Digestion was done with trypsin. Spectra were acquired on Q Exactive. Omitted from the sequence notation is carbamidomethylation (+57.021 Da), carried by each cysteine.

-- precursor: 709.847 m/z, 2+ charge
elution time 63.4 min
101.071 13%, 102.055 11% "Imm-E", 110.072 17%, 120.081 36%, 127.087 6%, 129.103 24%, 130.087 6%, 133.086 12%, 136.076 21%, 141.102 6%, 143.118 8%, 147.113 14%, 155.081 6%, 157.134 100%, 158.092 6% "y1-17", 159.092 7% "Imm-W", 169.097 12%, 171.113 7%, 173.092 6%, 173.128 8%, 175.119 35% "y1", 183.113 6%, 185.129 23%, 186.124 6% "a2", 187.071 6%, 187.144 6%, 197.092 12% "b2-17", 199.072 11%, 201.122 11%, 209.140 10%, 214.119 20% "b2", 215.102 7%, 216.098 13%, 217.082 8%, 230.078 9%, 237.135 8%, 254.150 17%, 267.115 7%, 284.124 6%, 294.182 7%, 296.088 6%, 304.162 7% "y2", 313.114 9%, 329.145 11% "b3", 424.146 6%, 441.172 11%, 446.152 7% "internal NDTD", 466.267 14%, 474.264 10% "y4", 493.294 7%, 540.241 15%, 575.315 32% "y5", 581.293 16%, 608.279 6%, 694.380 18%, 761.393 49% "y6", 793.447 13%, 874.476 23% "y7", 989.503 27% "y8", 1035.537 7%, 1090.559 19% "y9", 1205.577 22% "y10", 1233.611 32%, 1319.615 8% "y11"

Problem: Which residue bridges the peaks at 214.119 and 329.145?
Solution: Difference 115.026, in line with aspartate (D) (residue mass 115.027).

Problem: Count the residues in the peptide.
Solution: Number of residues: 12.

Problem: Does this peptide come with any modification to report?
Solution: No, there is none to report.

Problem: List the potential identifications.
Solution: VNDTDLWTAVER, secure

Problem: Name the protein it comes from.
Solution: AB hydrolase-1 domain-containing protein (MXAN_0824, Q1DE36), residues 191 to 202.